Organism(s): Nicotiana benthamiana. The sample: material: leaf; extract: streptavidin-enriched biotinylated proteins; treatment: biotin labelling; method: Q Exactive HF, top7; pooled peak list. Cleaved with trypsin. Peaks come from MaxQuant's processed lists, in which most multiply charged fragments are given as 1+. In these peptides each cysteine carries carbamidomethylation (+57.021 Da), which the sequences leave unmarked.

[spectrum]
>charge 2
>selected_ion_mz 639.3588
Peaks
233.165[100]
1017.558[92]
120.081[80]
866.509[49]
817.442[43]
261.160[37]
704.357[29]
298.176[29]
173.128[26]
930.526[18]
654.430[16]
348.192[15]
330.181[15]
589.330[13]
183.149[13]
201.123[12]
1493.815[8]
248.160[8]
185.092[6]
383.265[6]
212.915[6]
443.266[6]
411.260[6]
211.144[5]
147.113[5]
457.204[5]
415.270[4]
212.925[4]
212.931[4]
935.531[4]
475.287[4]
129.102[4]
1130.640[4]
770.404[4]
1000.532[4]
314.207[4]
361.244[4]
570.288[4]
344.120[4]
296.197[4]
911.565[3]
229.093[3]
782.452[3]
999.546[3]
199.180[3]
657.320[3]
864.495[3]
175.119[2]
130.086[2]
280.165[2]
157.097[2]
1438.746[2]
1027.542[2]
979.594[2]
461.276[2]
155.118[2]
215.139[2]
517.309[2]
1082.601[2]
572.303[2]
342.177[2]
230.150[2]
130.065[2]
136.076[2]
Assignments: 147.11 -> y1 +K, 248.16 -> y2 +T, 361.24 -> y3 +I, 475.29 -> y4 +N, 589.33 -> y5 +N, 704.36 -> y6 +D, 817.44 -> y7 +L, 930.53 -> y8 +L, 1017.56 -> y9 +S, 1130.64 -> y10 +L, 261.16 -> b2 +FL, 348.19 -> b3 +S, 461.28 -> b4 +L, 129.10 -> y1-H2O, 130.09 -> y1-NH3, 230.15 -> y2-H2O, 572.30 -> y5-NH3, 999.55 -> y9-H2O, 1000.53 -> y9-NH3, 330.18 -> b3-H2O, 443.27 -> b4-H2O, 233.17 -> a2, 173.13 -> internal-LS-CO, 201.12 -> internal-LS, 215.14 -> internal-IT, 229.09 -> internal-NN, 296.20 -> internal-LSL-H2O, 314.21 -> internal-LSL, 342.18 -> internal-NNI, 344.12 -> internal-DNN, 457.20 -> internal-LDNN, 120.08 -> imm(F)
Interpretation: FLSLLDNNITK (very strong, 99%)
PTMs: none; Elemental formula: C58H96N14O18; Monoisotopic mass: 1276.7027 Da; Cleavages seen: 10 of 10; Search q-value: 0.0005; Order not shown by the fragments: none